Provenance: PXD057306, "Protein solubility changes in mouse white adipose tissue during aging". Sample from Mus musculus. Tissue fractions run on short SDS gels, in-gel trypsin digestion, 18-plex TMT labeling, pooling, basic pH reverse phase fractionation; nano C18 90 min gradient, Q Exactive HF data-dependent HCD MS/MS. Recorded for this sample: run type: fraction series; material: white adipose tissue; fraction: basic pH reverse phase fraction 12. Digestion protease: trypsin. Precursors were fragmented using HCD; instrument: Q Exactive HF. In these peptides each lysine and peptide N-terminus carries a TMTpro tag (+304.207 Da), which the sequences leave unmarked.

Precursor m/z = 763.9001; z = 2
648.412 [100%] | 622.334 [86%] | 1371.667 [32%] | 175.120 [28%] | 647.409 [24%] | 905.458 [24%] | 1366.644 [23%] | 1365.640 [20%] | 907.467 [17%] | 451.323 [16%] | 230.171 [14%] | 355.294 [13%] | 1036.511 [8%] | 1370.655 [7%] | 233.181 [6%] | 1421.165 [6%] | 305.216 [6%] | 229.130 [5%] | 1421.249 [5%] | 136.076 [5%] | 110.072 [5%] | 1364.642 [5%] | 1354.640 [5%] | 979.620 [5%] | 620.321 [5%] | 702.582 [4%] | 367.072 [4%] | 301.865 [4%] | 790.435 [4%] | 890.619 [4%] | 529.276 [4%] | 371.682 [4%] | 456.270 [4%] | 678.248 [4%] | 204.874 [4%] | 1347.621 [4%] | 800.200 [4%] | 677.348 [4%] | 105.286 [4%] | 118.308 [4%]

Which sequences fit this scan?
GEEGLDYGGVAR, probability 0.99

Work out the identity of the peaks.
- 622.334: y6
- 175.120: y1
- 905.458: b6
- 907.467: y9
- 1036.511: y10
- 305.216: whole tag
- 229.130: y2-NH3
- 136.076: Imm-Y
- 620.321: b3
- 790.435: b5
- 677.348: b4